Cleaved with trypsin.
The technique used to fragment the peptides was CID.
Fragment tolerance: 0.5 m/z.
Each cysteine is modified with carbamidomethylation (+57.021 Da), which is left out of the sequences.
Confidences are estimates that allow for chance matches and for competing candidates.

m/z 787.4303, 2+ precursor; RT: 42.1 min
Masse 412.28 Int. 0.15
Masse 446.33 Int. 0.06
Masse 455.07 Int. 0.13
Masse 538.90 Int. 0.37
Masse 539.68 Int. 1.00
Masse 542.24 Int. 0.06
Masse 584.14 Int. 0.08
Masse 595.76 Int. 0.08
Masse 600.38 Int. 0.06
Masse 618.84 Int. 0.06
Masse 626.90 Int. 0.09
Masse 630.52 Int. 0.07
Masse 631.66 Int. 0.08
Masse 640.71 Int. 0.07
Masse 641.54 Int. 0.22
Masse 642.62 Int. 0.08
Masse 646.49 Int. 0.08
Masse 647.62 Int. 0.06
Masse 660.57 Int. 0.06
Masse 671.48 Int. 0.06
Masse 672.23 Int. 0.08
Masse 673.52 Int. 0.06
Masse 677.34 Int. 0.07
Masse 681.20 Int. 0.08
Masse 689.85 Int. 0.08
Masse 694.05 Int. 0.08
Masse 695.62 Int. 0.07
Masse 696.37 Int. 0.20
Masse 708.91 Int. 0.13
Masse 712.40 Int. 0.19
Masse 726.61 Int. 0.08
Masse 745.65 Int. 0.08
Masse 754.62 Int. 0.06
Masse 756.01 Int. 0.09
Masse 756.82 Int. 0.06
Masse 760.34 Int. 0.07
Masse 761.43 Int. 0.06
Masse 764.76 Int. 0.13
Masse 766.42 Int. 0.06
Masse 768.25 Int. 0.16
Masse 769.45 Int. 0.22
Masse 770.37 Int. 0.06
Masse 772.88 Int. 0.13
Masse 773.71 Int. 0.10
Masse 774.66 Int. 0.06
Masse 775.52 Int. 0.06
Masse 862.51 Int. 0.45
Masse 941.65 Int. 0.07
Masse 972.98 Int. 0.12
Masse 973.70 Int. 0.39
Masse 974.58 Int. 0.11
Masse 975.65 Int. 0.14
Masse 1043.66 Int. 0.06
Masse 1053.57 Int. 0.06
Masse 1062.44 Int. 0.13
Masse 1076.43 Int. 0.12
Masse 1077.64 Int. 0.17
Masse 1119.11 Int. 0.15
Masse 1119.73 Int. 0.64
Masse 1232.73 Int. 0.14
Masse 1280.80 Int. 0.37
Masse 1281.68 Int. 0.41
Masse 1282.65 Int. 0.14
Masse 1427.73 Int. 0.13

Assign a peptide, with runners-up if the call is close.
VNQIGSISESIEAVK
Chance of being right: 0.99

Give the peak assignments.
1119.73 = y11, 862.51 = y8, 712.40 = b7, 975.65 = y9, 1232.73 = y12, 1062.44 = y10, 1427.73 = b14, 455.07 = b4, 681.20 = y13++, 646.49 = y6, 446.33 = y4, 775.52 = y7, 542.24 = y5-NH3

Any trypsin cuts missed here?
Zero.

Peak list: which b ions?
b4, b7 and b14.